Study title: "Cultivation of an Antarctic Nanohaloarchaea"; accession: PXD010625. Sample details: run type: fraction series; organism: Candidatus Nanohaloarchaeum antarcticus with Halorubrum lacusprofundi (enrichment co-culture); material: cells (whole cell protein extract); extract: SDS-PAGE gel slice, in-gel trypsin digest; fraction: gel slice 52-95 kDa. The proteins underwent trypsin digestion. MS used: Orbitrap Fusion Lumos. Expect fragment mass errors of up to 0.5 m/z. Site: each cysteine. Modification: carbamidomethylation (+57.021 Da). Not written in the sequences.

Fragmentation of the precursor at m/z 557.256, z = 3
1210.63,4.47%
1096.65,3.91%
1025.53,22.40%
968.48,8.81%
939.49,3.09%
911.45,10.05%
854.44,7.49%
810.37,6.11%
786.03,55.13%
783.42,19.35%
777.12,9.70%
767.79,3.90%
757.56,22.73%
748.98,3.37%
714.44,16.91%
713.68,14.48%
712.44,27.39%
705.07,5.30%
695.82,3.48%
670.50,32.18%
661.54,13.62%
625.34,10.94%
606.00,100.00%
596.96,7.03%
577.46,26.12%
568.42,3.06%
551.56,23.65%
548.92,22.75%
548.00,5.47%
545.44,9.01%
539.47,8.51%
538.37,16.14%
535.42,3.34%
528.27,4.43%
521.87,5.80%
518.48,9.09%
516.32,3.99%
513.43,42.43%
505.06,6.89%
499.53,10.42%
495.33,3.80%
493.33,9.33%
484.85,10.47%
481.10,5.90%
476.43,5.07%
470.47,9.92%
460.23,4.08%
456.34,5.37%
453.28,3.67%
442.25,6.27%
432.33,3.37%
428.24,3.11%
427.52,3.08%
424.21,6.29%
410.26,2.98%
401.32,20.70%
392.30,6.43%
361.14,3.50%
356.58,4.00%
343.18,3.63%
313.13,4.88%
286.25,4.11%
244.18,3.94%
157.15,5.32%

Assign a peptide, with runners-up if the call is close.
1. VGSSEGGAGGGAASSHPER (prob. 99%)

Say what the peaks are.
244.18 → b3
286.25 → y2-H2O
392.30 → y7²⁺
401.32 → y3
442.25 → b5-H2O
456.34 → y9²⁺
460.23 → b5
484.85 → y10²⁺
513.43 → y11²⁺
538.37 → y4
548.92 → y12²⁺
551.56 → p-H2O³⁺
568.42 → y13-H2O²⁺
577.46 → y13²⁺
596.96 → y14-H2O²⁺
606.00 → y14²⁺
625.34 → y5
661.54 → y15-H2O²⁺
670.50 → y15²⁺
712.44 → y6
757.56 → y17²⁺
777.12 → y18-H2O²⁺
783.42 → y7
786.03 → y18²⁺
854.44 → y8
911.45 → y9
968.48 → y10
1025.53 → y11
1096.65 → y12
1210.63 → y14

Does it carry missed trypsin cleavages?
No, none.

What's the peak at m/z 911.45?
m/z 911.45 is identified as y9, representing the last 9 residues (GAASSHPER), charge 1+.

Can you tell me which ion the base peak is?
What appears at m/z 606.00 is y14²⁺, namely the last 14 residues (GGAGGGAASSHPER), charge 2+.

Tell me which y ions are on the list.
y3, y4, y5, y6, y7, y8, y9, y10, y11, y12, y13, y14, y15, y17 and y18.